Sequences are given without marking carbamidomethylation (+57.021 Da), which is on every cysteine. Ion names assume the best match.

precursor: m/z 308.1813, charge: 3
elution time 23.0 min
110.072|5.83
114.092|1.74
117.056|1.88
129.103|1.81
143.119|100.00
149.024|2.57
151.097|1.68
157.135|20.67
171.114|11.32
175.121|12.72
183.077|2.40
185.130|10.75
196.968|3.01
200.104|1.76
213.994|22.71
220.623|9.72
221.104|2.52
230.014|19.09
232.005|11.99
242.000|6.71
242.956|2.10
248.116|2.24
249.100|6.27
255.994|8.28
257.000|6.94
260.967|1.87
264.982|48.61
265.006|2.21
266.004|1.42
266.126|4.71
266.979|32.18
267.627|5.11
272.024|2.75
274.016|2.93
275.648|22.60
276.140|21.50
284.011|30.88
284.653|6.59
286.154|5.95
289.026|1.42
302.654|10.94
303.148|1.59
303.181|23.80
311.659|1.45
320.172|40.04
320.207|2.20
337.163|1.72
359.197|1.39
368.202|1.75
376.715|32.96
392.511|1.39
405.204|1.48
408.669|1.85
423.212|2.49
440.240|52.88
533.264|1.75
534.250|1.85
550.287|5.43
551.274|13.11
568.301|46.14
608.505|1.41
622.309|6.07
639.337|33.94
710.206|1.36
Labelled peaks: 175.12 y(1) +R, 303.18 y(2) +Q, 440.24 y(3) +H, 220.62 y(3)^2+, 568.30 y(4) +Q, 284.65 y(4)^2+, 639.34 y(5) +A, 320.17 y(5)^2+, 376.72 y(6)^2+ +L, 171.11 b(2) +GI, 286.15 y(2)-17, 423.21 y(3)-17, 550.29 y(4)-18, 551.27 y(4)-17, 276.14 y(4)-17^2+, 622.31 y(5)-17, 311.66 y(5)-17^2+, 368.20 y(6)-17^2+, 143.12 a(2), 157.14 internal LA-28, 185.13 internal LA, 200.10 internal AQ, 266.13 internal QH, 337.16 internal AQH, 110.07 imm(H)
Ranking:
- GILAQHQR [0.99]
Modifications: none
Chemical formula: C39H67N15O11
Calculated monoisotopic mass: 921.5144 Da
Precursor mass error: +8.2 ppm
Matched intensity: 63%
Backbone bonds with an ion: 6 of 7
Measured neutral mass: 921.522 Da

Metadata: The sample under study is from Homo sapiens. Proteolysis: trypsin. The data were collected using HCD fragmentation.